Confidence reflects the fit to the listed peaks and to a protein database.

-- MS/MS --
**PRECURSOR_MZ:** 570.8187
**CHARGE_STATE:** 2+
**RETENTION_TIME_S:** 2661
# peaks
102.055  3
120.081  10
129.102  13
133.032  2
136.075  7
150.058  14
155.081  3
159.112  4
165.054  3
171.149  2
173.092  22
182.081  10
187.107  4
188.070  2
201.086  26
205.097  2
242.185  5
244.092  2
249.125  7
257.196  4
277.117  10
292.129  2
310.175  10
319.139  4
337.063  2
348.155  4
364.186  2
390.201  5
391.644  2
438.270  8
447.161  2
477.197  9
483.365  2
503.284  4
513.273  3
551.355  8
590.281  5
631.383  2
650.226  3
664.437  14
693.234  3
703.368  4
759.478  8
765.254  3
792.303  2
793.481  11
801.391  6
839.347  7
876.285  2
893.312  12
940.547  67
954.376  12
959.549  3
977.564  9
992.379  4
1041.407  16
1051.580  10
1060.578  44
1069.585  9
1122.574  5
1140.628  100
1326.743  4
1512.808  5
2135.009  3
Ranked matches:
1. AEFEILKKY (near certain, 99%)
Molecular formula: C55H85N11O15
Calculated mass: 1139.6227 Da
Share of listed intensity explained: 59%
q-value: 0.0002
Protein's organism: Homo sapiens
Order not fixed by the main ion series: none
Peak identities: 1140.628 parent | 940.547 y7 | 201.086 b2 | 173.092 a2 | 664.437 y5 | 793.481 y6 | 310.175 y2 | 1051.580 y8-H2O | 120.081 immonium F | 182.081 y1 | 1069.585 y8 | 477.197 b4 | 438.270 y3 | 551.355 y4 | 136.075 immonium Y | 390.201 int FEI | 590.281 b5 | 503.284 int FEIL | 348.155 b3 | 703.368 b6 | 959.549 b8 | 102.055 immonium E | 483.365 int ILKK

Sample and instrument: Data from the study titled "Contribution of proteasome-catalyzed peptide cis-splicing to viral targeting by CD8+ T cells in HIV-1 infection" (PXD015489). The sample derives from Homo sapiens. Measurement was carried out with no protease digestion. These spectra were measured on Orbitrap Fusion Lumos.